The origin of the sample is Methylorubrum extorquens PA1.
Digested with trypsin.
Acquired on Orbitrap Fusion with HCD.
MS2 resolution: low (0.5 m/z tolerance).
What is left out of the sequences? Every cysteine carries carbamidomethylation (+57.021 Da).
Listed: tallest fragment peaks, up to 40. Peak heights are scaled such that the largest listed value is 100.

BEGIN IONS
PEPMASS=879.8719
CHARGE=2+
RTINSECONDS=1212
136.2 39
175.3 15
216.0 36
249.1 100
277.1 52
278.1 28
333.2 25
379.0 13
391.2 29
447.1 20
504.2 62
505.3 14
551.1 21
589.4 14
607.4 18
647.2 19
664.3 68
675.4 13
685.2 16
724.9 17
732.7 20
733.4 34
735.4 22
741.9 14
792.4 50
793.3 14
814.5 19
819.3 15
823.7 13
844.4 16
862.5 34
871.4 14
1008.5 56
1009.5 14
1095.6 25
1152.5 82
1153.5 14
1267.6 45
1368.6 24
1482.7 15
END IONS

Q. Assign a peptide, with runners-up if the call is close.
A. IYNTDGSESGACGNGTR 99%

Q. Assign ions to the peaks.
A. 136.2 [imm(Y)], 175.3 [y1], 249.1 [a2], 277.1 [b2], 333.2 [y3], 391.2 [b3], 447.1 [y4], 504.2 [y5], 505.3 [y5 M+1], 589.4 [b5-H2O], 607.4 [b5], 647.2 [b6-NH3 or y6-NH3], 664.3 [y6 or b6], 685.2 [y14++], 733.4 [b7-H2O], 735.4 [y7], 741.9 [y15++], 792.4 [y8], 793.3 [y8 M+1], 814.5 [y16-H2O++], 823.7 [y16++], 862.5 [b8-H2O or y9-NH3], 1008.5 [y10], 1009.5 [y10 M+1], 1095.6 [b11 or y11], 1152.5 [y12], 1153.5 [y12 M+1], 1267.6 [y13], 1368.6 [y14], 1482.7 [y15]

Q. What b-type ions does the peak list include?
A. b2, b3 and b5.

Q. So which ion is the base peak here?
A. m/z 249.1 is assigned as a2, that is, the first 2 residues (IY), charge 1+, minus CO.

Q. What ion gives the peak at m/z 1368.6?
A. m/z 1368.6 is identified as y14, representing the last 14 residues (TDGSESGACGNGTR), charge 1+.